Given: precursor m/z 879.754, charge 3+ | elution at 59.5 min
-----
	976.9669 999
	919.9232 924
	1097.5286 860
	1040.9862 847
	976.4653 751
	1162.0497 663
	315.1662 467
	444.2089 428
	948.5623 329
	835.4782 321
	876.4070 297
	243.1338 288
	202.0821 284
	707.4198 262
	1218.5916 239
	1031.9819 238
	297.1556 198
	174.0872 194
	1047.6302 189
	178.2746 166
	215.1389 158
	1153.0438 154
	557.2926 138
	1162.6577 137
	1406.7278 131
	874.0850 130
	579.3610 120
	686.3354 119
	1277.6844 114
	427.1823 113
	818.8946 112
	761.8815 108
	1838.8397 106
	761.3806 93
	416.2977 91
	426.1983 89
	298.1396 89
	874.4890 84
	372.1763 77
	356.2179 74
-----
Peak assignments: y3 at 416.2977 | y4 at 579.3610 | y5 at 707.4198 | y6 at 835.4782 | y7 at 948.5623 | y8 at 1047.6302 | y9 at 1162.6577 | y10 at 1277.6844 | y11 at 1406.7278 | y12++ at 761.3806 | y13++ at 818.8946 | y14++ at 876.4070 | y15 at 1838.8397 | y15++ at 919.9232 | y16++ at 976.4653 | y17++ at 1040.9862 | y18++ at 1097.5286 | y19++ at 1162.0497 | y20++ at 1218.5916 | b2 at 202.0821 | b3 at 315.1662 | b4 at 444.2089 | b5 at 557.2926 | b6 at 686.3354 | y17-H2O++ at 1031.9819 | y19-H2O++ at 1153.0438 | b3-H2O at 297.1556 | b3-NH3 at 298.1396 | b4-H2O at 426.1983 | b4-NH3 at 427.1823 | a2 at 174.0872 | prec-NH3+++ at 874.0850 | int(LE-CO) at 215.1389 | int(LE) at 243.1338 | int(LEL) at 356.2179 | int(ELE) at 372.1763 | y12++ isotope at 761.8815 | y16++ isotope at 976.9669
Proposed peptide: NSLELELSDDDEDDVLQQYRLK - confident, 99%
Modified residues: none
Elemental formula: C111H177N29O45
Backbone bonds with an ion: 18 of 21
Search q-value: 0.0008
From protein: Mediator of replication checkpoint protein 1 (MRC1, P25588)
Observed mass: 2636.240 Da
Residues whose order the peaks leave open: N1-S2, R20-K22

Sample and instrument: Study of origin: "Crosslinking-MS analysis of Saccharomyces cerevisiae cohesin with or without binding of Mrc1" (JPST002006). Origin (species): Saccharomyces cerevisiae. Purified proteins crosslinked with sulfo-SDA (UV 365 nm), acetone precipitated, reduced, alkylated, digested with LysC and trypsin, desalted on C18 StageTips, and fractionated by peptide size exclusion chromatography to enrich crosslinks; Orbitrap Fusion Lumos. The sample: material: purified proteins (cohesin, Tof1-Csm3, Chl1); treatment: with Mrc1; extract: size exclusion chromatography crosslink enrichment; fraction: SEC fraction 7. Proteins were proteolysed with trypsin. Instrument of acquisition: Orbitrap Fusion Lumos.